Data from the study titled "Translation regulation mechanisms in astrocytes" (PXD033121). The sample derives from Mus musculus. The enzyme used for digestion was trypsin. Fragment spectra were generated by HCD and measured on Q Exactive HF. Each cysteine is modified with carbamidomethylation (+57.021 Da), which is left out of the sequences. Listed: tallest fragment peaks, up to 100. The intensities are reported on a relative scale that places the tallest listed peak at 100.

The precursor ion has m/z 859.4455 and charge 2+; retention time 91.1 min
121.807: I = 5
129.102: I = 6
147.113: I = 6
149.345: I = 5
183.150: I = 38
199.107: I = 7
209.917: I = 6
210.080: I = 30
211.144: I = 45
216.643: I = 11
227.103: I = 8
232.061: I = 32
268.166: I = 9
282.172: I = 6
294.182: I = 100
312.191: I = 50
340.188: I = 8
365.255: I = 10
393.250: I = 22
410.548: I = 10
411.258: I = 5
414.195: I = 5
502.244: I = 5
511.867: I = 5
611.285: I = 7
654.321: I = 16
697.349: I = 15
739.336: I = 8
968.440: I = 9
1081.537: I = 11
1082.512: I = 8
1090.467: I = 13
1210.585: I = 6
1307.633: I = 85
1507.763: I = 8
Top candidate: (+26.02)-ALTVPELTQQMFDAK
Estimated confidence: fairly confident, 85%
Alternatives: other (doubtful, 15%)
Theoretical neutral mass: 1716.8757 Da
Error: +0.5 ppm
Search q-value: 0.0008
Precursor neutral mass: 1716.876 Da
Peak assignments: b(3)-18 (294.182); y(11) (1307.633); b(3) (312.191); b(2) (211.144); a(2) (183.150); b(4)-18 (393.250); y(11)^2 (654.321); PELTQQ internal (697.349); y(9) (1081.537); y(8) (968.440); y(13) (1507.763); PEL internal (340.188); y(6) (739.336); PE internal (227.103); y(5) (611.285); PE-28 internal (199.107); y(10) (1210.585); y(1)-18 (129.102); y(1) (147.113); b(4) (411.258)